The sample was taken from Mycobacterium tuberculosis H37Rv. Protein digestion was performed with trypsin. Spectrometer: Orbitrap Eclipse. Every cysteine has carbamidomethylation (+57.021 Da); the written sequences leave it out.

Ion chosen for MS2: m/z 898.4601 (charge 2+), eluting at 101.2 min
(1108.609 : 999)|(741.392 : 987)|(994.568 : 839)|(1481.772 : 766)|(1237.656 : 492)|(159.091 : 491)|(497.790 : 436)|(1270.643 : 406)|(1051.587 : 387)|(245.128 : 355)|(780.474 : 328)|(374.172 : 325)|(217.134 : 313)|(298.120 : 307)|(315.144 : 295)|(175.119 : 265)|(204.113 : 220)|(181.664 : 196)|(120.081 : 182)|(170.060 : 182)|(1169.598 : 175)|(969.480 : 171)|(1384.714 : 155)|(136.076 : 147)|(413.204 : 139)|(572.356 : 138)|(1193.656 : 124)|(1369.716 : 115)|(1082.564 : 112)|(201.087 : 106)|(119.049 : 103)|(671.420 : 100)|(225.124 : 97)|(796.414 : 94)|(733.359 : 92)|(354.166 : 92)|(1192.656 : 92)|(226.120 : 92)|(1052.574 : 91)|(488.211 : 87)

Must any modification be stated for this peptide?
No, nothing to report.

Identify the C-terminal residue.
Residue: arginine (R).

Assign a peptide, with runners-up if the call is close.
WQPFEGGPPEVAAALAR
Probability correct: 99%

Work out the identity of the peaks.
imm. F = 120.081, imm. W = 159.091, y1 = 175.119, internal-PF-CO = 217.134, internal-QP = 226.120, internal-PF = 245.128, b2-NH3 = 298.120, b2 = 315.144, internal-PFE = 374.172, internal-PFEGG = 488.211, y10++ = 497.790, y6 = 572.356, y7 = 671.420, y15++ = 741.392, y16-H2O++ = 796.414, y10 = 994.568, y11 = 1051.587, y12 = 1108.609, y13 = 1237.656, y14 = 1384.714, y15 = 1481.772